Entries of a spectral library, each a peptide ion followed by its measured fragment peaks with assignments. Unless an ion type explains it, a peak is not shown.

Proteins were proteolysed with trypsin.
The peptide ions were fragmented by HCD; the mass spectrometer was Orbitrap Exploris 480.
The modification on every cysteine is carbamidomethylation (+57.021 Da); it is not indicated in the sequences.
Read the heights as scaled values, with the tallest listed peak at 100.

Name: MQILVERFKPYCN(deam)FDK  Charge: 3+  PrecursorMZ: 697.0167
120.08 9 imm F
129.10 34 y1-H2O
130.09 17 y1-NH3
136.08 13 imm Y
147.11 24 y1
199.18 7 IL-CO internal
227.18 6 IL internal
243.08 25 b2-NH3
260.11 100 b2
262.14 19 y2
373.19 19 b3
409.21 45 y3
421.15 6 PYC internal
472.70 7 y7++
524.24 18 y4
536.18 10 PYCN(deam) internal
538.16 6 CN(deam)FD internal
561.31 7 ERFK internal
684.26 16 y5
752.85 9 y11++
798.28 7 PYCN(deam)FD internal
802.38 28 y12++
847.33 6 y6
849.92 8 y13-H2O++
858.93 55 y13++
906.46 10 y14-H2O++
906.95 14 y14-NH3++
915.47 71 y14++
926.38 7 y7-H2O
944.38 49 y7
970.49 5 y15-H2O++
970.99 23 y15-NH3++
979.50 19 y15++
1145.65 15 b9
Reliability: 0.99

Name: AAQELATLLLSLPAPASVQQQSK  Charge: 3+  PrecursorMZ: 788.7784
129.10 11 y1-H2O
130.09 5 y1-NH3
141.10 19 PA-CO internal
143.08 20 b2
147.11 8 y1
169.10 25 PA internal
173.13 4 LS-CO internal
183.11 7 LS-H2O internal
201.12 5 LS internal
215.14 7 TL internal
234.14 5 y2
258.11 5 QE internal
271.14 8 b3
337.19 7 PAPA internal
371.19 4 QEL internal
400.18 9 b4
477.76 6 y9-H2O++
486.76 44 y9++
490.26 5 y4
513.27 9 b5
522.28 4 y10++
570.80 11 y11++
584.30 8 b6
611.32 3 PASVQQ internal
618.32 14 y5
627.35 4 y12++
657.36 3 a7
667.34 10 b7-H2O
685.35 8 b7
717.39 8 y6
780.43 31 b8-H2O
798.44 18 b8
804.42 19 y7
875.45 12 y8
893.51 7 b9-H2O
911.52 18 b9
954.50 5 y9-H2O
955.49 4 y9-NH3
972.51 62 y9
1043.55 10 y10
1123.58 5 y11-NH3
1140.60 100 y11
1340.72 5 y13
Reliability: 0.99

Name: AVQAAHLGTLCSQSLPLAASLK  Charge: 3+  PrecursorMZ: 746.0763
129.10 8 y1-H2O
130.09 4 y1-NH3
133.04 24 imm C(cam)
143.12 28 a2
147.11 9 y1
171.11 15 b2
183.15 5 LP-CO internal
198.09 4 SQ-H2O internal
211.14 4 LP internal
216.10 8 SQ internal
282.18 7 PLA internal
299.17 8 b3
347.23 11 y3
350.22 13 y7++
353.22 6 PLAA internal
418.27 9 y4
440.25 4 PLAAS internal
489.30 14 y5
553.33 4 PLAASL internal
578.30 10 b6
602.39 7 y6
691.39 9 b7
699.44 100 y7
703.84 4 b14-H2O++
712.85 4 b14++
748.41 7 b8
812.52 15 y8
831.45 9 b9-H2O
849.46 16 b9
899.56 36 y9
944.53 14 b10-H2O
962.54 18 b10
1010.59 5 y10-NH3
1027.61 6 y10
1114.65 13 y11
1122.57 12 b11
1191.60 4 b12-H2O
1209.61 4 b12
1274.68 5 y12
1406.68 5 b14-H2O
Reliability: 0.99